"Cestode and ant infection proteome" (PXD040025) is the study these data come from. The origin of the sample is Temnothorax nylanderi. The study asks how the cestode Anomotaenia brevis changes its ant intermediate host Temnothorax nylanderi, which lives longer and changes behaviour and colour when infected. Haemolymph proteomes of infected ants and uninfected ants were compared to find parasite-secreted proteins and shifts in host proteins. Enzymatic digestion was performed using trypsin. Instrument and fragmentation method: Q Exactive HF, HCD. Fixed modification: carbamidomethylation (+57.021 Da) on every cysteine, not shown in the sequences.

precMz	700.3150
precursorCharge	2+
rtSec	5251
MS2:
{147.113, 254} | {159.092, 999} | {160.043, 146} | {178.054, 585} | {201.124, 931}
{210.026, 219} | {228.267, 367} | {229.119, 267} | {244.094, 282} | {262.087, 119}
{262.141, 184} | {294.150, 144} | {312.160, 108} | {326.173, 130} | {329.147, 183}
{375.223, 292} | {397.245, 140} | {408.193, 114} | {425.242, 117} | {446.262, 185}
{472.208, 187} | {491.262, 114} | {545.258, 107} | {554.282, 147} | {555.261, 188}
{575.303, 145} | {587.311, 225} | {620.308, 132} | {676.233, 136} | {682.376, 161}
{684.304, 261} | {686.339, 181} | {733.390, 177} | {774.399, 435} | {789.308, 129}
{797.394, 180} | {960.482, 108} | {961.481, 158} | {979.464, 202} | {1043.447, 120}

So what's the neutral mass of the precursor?
Take the m/z, subtract 1.00728, multiply what remains by 2, and you get 1398.615 Da.

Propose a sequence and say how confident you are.
DIQDMIEFNM[+15.9949]K, 0.99

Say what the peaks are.
147.113 is y1 | 201.124 is a2 | 229.119 is b2 | 294.150 is y2 | 408.193 is y3 | 472.208 is b4 | 491.262 is y4-CH4SO | 555.261 is y4 | 620.308 is y5-CH4SO | 684.304 is y5 | 733.390 is y6-CH4SO | 797.394 is y6 | 979.464 is y8-CH4SO | 1043.447 is y8

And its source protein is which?
Neprilysin-like (LOC112455525, A0A6J1PVN0, Temnothorax curvispinosus), residues 488 to 498 (not unique: other genes encoding it, 1).

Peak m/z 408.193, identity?
It is y3 at m/z 408.193: the last 3 residues (NMK), charge 1+.

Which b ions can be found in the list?
b2 and b4.